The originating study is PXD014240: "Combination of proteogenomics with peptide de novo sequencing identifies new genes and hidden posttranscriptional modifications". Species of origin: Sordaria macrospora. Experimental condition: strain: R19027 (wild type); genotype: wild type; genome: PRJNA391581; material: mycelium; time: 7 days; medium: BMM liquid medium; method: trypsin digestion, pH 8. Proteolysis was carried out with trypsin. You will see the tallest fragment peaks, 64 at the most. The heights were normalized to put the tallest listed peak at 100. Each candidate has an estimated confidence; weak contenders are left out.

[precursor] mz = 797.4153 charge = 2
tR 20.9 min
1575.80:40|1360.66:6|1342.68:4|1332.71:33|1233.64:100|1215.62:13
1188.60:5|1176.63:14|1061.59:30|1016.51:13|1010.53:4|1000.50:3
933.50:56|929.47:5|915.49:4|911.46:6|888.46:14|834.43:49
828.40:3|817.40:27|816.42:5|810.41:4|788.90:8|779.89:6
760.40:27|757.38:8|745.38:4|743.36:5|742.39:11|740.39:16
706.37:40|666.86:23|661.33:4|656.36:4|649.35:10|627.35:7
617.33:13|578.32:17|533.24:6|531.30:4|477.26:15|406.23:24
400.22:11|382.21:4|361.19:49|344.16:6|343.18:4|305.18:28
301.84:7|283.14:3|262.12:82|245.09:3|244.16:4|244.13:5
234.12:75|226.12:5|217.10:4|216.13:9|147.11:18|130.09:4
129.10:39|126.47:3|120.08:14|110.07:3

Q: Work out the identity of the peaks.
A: y1 at 147.11, y3 at 305.18, y4 at 406.23, y5 at 477.26, y6 at 578.32, y7 at 649.35, y8 at 706.37, y9 at 834.43, y10 at 933.50, y11 at 1061.59, y11++ at 531.30, y12 at 1176.63, y13 at 1233.64, y13++ at 617.33, y14 at 1332.71, y14++ at 666.86, y15++ at 740.39, b2 at 262.12, b3 at 361.19, b5 at 533.24, b6 at 661.33, b7 at 760.40, b8 at 888.46, b10 at 1016.51, b12 at 1188.60, y1-H2O at 129.10, y1-NH3 at 130.09, y2-H2O at 216.13, y9-H2O at 816.42, y9-NH3 at 817.40, y10-H2O at 915.49, y13-H2O at 1215.62, b2-NH3 at 245.09, b3-H2O at 343.18, b3-NH3 at 344.16, b7-H2O at 742.39, b7-NH3 at 743.36, b14-H2O at 1342.68, a2 at 234.12, precursor-NH3++ at 788.90, int DK at 244.13, int VGDK at 400.22, immonium F at 120.08

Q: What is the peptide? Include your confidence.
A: NFVGDKVQGATATASK
Chance of being right: 0.99

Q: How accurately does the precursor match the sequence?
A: Using the theoretical m/z of 797.4152, one obtains an error of +0.1 ppm.

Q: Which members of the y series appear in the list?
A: y1, y3, y4, y5, y6, y7, y8, y9, y10, y11, y12, y13, y14 and y15.

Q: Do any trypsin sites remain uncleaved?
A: 1 missed, following K6.

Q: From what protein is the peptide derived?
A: Glucose-repressible protein (SMACR_02601, A0A8S9A659), residues 9 to 24.